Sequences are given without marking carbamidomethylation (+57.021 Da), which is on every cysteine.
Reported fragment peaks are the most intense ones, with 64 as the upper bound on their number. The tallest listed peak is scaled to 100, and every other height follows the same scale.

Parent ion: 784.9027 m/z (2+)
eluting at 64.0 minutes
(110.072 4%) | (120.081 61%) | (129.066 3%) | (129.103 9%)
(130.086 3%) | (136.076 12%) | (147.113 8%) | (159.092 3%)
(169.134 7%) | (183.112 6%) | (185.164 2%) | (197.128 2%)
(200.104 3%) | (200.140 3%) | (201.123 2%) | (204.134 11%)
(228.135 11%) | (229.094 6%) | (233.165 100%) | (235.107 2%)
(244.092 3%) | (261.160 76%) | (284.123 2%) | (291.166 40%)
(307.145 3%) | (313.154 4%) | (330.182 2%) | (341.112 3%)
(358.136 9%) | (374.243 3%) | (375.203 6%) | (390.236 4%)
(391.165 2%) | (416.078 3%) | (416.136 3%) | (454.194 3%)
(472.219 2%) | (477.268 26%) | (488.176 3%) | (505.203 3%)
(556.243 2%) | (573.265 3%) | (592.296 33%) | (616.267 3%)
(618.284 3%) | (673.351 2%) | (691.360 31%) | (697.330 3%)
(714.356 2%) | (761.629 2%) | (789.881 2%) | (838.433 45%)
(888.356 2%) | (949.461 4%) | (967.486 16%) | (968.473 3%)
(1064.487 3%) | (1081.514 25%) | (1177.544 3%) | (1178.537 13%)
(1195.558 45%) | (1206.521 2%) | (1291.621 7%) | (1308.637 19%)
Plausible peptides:
  LFINNEFVDSVSGK | 99%
PTMs: none | Formula: C71H109N17O23 | Monoisotopic mass: 1567.7882 Da | Precursor mass error: +1.7 ppm | Neutral mass: 1567.791 Da
Peak identities: 120.081 Imm-F, 129.103 y1-H2O, 130.086 y1-NH3, 147.113 y1, 200.140 internal-IN-CO, 204.134 y2, 228.135 internal-IN, 229.094 internal-NN, 233.165 a2, 244.092 internal-NE, 261.160 b2, 291.166 y3, 358.136 internal-NNE, 374.243 b3, 375.203 internal-FIN, 390.236 y4, 477.268 y5, 505.203 internal-NNEF, 592.296 y6, 673.351 y7-H2O, 691.360 y7, 714.356 b6-NH3, 838.433 y8, 949.461 y9-H2O, 967.486 y9, 1064.487 y10-NH3, 1081.514 y10, 1177.544 y11-H2O, 1178.537 y11-NH3, 1195.558 y11, 1291.621 y12-NH3, 1308.637 y12

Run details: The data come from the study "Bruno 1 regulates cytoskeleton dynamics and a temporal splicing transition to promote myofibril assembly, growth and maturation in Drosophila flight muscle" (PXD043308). The sample was prepared from Drosophila melanogaster. The study examines how the CELF family RNA-binding protein Bruno 1 (Bru1) controls myofibril assembly, growth and maturation and a developmental splicing transition in Drosophila indirect flight muscle. Whole-proteome label-free mass spectrometry compared control (w1118) and bru1 mutant (bru1M2) flight muscle at 72 h after puparium formation and in 1-day adults, with 4 biological replicates per genotype, alongside mRNA-Seq. Sample details: material: flight muscle. The digest was prepared with trypsin. Acquired on Q Exactive HF with HCD.